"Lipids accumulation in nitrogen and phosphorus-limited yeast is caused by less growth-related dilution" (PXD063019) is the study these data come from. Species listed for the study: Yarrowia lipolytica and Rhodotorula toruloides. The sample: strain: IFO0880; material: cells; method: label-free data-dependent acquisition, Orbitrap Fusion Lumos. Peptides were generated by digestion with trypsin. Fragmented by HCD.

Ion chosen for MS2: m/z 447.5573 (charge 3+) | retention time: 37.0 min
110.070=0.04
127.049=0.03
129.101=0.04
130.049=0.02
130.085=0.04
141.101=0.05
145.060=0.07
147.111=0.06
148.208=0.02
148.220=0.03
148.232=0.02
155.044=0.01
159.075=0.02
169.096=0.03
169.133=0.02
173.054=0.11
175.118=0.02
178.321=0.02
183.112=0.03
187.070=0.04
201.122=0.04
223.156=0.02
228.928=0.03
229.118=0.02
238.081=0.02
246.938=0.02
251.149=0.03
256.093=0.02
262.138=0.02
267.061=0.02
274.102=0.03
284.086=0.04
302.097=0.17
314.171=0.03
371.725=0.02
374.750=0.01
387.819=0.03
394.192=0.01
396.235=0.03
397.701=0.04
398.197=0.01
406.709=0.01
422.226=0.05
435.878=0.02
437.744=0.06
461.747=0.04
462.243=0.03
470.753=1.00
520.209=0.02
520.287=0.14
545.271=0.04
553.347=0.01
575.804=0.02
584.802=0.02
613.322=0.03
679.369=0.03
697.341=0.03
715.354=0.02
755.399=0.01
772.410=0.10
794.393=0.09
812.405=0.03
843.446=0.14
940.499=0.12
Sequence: DGEVPAARPWDK (firm)
Modified residues: none
Share of listed intensity explained: 74%
Measured neutral mass: 1339.650 Da
Stretches of unproven order: A7-R8, P9-W10
Fragment matches:
129.101	y1-H2O
130.085	y1-NH3
141.101	PA-CO internal
145.060	a2
147.111	y1
155.044	b2-H2O
159.075	GE-CO internal
169.096	PA internal
173.054	b2
187.070	GE internal
201.122	EV-CO internal
229.118	EV internal
262.138	y2
274.102	a3
284.086	b3-H2O
302.097	b3
396.235	PAAR internal
422.226	y7²⁺
461.747	y8-H2O²⁺
462.243	y8-NH3²⁺
470.753	y8²⁺
520.287	y9²⁺
545.271	y4
575.804	y10-H2O²⁺
613.322	y11²⁺
679.369	PAARPW internal
772.410	y6
843.446	y7
940.499	y8